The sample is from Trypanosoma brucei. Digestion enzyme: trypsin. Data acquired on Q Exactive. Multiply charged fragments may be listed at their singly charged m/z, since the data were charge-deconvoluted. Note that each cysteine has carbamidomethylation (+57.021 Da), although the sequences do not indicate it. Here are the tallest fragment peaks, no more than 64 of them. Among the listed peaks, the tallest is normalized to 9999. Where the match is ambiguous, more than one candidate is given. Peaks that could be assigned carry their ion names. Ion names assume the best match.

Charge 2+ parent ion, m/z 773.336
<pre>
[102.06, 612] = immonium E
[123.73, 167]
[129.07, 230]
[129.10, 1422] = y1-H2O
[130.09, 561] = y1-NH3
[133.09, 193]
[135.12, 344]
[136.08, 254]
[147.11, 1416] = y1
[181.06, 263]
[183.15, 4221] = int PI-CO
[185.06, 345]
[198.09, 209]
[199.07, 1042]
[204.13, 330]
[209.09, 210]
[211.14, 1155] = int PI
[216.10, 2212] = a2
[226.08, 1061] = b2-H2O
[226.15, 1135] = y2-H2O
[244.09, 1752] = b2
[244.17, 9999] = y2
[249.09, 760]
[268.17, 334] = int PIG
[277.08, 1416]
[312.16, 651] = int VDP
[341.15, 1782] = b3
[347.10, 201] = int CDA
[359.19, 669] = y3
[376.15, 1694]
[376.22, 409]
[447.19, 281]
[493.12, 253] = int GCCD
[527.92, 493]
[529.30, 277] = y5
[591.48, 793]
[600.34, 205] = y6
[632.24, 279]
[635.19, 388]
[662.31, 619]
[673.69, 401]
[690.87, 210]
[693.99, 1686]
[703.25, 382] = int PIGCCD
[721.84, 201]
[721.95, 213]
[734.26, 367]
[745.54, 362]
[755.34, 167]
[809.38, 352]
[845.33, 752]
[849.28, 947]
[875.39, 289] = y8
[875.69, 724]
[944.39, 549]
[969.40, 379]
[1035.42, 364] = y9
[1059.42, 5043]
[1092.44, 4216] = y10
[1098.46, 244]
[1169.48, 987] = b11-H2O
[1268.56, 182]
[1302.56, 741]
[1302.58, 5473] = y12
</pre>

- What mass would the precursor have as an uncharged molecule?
  The m/z less the proton mass (1.00728), all multiplied by 2, is 1544.657 Da.

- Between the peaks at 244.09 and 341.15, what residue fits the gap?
  The observed gap, 97.06, agrees with the residue mass of proline (P), 97.05.

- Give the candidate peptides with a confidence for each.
  NEPIGCCDAAVDPK [confident]

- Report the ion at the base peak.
  The peak at m/z 244.17 comes from y2, that is, the last 2 residues (PK), charge 1+.